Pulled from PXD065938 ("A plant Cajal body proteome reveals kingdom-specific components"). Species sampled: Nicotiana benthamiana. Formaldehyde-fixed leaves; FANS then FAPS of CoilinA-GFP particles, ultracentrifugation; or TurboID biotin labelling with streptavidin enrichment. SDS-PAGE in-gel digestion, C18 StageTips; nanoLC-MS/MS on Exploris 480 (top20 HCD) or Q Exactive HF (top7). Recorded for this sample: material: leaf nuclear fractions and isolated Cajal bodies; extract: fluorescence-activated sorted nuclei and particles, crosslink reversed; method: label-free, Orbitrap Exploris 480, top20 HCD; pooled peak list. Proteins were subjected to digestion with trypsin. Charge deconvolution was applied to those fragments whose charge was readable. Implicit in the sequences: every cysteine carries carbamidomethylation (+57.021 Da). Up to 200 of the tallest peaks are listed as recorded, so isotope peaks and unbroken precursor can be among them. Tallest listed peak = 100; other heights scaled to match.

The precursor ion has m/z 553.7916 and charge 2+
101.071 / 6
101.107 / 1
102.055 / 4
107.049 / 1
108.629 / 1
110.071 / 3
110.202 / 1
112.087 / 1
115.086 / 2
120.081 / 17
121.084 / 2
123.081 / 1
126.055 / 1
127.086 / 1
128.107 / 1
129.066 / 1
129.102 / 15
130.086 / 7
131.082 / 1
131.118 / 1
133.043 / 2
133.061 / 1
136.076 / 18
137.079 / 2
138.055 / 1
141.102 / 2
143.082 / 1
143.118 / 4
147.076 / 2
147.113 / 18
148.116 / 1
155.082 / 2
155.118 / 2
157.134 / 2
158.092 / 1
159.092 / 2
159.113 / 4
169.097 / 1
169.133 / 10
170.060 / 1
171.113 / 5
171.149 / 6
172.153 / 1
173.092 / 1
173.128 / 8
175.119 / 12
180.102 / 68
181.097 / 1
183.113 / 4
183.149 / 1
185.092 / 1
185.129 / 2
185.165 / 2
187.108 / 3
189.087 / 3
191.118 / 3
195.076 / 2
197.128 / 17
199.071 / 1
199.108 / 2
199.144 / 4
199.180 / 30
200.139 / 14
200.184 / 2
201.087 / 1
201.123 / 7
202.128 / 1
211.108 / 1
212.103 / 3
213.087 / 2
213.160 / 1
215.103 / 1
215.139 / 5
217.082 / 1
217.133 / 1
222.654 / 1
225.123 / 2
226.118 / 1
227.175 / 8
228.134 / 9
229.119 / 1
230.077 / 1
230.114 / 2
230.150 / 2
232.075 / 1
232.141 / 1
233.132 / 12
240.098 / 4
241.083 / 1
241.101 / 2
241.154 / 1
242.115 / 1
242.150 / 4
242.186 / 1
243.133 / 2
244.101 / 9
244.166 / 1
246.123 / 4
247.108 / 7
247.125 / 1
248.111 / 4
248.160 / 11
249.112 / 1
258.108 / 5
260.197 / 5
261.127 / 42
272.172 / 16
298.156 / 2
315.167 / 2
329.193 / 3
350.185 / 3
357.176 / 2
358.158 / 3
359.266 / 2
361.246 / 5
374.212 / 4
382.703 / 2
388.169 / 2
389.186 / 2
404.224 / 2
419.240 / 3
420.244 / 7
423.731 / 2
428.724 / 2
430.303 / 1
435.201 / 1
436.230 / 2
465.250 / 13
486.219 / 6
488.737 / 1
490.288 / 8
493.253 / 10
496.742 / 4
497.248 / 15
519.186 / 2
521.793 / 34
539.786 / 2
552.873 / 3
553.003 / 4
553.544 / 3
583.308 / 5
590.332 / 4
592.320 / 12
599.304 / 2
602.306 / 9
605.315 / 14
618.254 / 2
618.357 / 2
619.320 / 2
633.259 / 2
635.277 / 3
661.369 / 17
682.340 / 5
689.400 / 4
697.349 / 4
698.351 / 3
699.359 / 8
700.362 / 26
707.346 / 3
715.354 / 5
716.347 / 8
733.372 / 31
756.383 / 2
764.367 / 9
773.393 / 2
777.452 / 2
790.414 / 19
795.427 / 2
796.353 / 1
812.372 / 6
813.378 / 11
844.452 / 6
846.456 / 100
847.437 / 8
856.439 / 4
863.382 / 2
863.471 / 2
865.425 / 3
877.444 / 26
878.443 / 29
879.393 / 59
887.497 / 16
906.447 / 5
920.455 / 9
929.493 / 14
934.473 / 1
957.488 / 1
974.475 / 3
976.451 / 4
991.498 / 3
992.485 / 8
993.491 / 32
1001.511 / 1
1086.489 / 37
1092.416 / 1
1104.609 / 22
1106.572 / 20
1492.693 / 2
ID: IM[+15.9949]IQDELTK
Estimated confidence: confident
PTMs: oxidation on M2
Chemical formula: C47H83N11O17S
Error: -0.2 ppm
Backbone bonds with an ion: 8 of 8
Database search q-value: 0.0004
Precursor neutral mass: 1105.569 Da
Order not shown by the fragments: none
Annotation: 846.456 = y7; 261.127 = b2; 521.793 = prec-CH4SO 2+; 993.491 = y8; 733.372 = y6; 1106.572 = prec; 147.113 = y1; 197.128 = b2-CH4SO; 129.102 = y1-H2O; 497.248 = y8 2+; 929.493 = y8-CH4SO; 605.315 = y5; 465.250 = y8-CH4SO 2+; 233.132 = a2; 248.160 = y2; 716.347 = y6-NH3; 490.288 = y4; 130.086 = y1-NH3; 486.219 = internal IQDE; 101.071 = imm. Q; 361.246 = y3; 682.340 = b6-CH4SO; 102.055 = imm. E; 374.212 = b3; 358.158 = internal DEL; 230.150 = y2-H2O; 389.186 = internal M[+15.9949]IQ; 357.176 = internal IQD; 423.731 = y7 2+; 795.427 = b7-CH4SO; 488.737 = y8-NH3 2+; 148.116 = y1 iso1; 101.107 = imm. K